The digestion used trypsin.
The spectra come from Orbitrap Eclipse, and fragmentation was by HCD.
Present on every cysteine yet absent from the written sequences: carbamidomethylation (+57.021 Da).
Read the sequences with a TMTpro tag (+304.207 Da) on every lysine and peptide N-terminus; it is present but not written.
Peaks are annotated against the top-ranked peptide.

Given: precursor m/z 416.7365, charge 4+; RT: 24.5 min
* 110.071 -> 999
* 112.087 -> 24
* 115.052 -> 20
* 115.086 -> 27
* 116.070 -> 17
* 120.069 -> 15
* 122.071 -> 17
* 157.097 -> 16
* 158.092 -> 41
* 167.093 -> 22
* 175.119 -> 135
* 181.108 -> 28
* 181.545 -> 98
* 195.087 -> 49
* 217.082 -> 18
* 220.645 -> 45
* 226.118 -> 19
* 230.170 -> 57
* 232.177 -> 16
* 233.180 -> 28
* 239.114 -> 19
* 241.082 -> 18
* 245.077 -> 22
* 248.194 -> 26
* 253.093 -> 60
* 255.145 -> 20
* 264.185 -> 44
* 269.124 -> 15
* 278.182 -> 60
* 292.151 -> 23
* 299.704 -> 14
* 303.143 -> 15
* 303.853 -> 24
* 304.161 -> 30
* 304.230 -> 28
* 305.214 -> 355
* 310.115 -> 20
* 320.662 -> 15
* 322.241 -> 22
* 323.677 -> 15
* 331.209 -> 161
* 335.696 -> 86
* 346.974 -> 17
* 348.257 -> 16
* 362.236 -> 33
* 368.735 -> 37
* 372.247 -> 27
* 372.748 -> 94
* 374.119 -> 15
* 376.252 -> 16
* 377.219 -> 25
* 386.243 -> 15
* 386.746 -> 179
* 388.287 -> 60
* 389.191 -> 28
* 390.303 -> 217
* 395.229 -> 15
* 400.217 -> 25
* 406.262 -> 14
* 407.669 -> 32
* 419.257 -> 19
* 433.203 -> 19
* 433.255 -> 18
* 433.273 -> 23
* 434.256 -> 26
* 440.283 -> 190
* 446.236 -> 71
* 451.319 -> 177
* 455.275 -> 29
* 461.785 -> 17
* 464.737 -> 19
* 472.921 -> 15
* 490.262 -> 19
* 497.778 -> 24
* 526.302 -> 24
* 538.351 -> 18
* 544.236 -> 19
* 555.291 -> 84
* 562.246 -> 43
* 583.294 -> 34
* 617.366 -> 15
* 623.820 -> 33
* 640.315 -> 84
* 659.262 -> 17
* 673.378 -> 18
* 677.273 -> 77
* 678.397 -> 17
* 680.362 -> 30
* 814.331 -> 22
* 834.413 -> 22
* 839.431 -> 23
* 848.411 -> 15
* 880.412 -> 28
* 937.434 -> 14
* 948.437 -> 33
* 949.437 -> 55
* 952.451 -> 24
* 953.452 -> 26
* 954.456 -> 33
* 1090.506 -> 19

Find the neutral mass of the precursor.
1662.917 Da; that is (m/z − 1.00728) times 4.

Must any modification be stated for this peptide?
The answer is no.

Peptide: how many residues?
8 residues.

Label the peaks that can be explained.
451.319 -> y1 +K, 368.735 -> y3 2+ +ER, 433.255 -> y4 2+ +E, 497.778 -> y5 2+ +E, 555.291 -> y6 2+ +D, 623.820 -> y7 2+ +H, 278.182 -> b2 2+ +LH, 335.696 -> b3 2+ +D, 400.217 -> b4 2+ +E, 464.737 -> b5 2+ +E, 390.303 -> a1, 374.119 -> DEE internal, 544.236 -> EEER internal, 110.071 -> immonium H, 112.087 -> immonium R-NH3, 305.214 -> intact tag

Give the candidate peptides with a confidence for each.
LHDEEERK [high]